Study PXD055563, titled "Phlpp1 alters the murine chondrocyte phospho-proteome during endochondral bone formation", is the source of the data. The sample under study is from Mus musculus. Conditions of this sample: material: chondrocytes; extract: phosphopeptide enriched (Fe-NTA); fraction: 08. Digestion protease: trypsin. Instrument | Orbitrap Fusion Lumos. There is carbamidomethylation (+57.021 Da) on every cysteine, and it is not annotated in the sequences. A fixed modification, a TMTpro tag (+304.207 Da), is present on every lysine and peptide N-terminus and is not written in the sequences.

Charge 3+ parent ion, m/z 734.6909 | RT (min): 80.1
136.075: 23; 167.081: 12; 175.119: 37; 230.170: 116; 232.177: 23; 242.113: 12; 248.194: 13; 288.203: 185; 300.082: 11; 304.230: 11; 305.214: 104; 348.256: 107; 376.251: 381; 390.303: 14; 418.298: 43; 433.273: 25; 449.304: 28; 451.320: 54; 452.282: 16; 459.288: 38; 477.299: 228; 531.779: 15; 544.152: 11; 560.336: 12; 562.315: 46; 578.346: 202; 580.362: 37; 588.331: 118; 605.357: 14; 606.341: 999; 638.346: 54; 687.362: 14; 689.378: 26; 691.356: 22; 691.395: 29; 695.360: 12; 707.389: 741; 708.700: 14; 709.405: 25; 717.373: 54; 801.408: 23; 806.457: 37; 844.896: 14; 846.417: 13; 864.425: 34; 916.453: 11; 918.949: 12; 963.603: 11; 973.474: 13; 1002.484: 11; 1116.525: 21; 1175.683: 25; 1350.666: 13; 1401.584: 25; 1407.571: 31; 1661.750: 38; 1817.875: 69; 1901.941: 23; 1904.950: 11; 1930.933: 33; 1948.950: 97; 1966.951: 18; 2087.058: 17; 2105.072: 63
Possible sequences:
1. FGEYNSNIS(ph)PEEK (prob. 0.90)
Molecular formula: C82[13C]14H147N18[15N]4O34P | Calculated monoisotopic mass: 2201.0539 Da | Precursor mass error: -1.4 ppm | Organism: Mus musculus | Neutral mass: 2201.051 Da
Peak annotations:
tag ion: 305.21
b3: 638.35
y1: 451.32
y4: 806.46
y2: 580.36
y3-18: 691.40
y3: 709.41
b4: 801.41
imm Y: 136.08
b7: 1116.53
b1: 452.28
b6: 1002.48